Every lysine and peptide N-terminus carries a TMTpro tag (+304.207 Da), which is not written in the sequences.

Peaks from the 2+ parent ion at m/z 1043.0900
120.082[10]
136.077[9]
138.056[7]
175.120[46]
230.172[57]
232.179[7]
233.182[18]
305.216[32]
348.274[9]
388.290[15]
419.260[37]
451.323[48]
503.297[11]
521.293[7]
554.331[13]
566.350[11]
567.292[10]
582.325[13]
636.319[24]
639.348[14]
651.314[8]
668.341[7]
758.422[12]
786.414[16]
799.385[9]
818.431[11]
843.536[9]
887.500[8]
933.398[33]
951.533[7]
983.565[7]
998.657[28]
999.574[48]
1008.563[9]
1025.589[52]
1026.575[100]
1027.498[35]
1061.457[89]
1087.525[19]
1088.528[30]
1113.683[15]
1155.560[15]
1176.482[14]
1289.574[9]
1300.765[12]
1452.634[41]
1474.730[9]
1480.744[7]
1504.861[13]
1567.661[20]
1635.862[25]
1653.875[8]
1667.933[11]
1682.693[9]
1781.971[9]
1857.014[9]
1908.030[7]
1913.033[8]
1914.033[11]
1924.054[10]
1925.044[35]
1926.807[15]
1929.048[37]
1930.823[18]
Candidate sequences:
  NYGFWDKDK 99%
Formula: C79[13C]21H148N16[15N]6O25
Calculated monoisotopic mass: 2084.1513 Da
Error: +6.8 ppm
Intensity explained: 21%
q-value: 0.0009
Source protein: Hyaluronan and proteoglycan link protein 1 (Hapln1, Q9QUP5)
Residues: 239-247
Species: Mus musculus
Residues the ladder does not order: none
Peak labels: y_1 = 451.323 | y_2 = 566.350 | y_3 = 998.657 | y_4 = 1113.683 | b_1 = 419.260 | b_2 = 582.325 | b_3 = 639.348 | b_4 = 786.414 | b_6 = 1087.525 | a_2 = 554.331 | a_4 = 758.422 | immonium F = 120.082 | immonium Y = 136.077 | whole tag = 305.216

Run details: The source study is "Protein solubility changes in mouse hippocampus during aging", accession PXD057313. Organism: Mus musculus. Experimental condition: run type: fraction series; material: hippocampus; fraction: 20. Cleaved with trypsin. Precursors were fragmented using HCD; instrument: Orbitrap Exploris 480.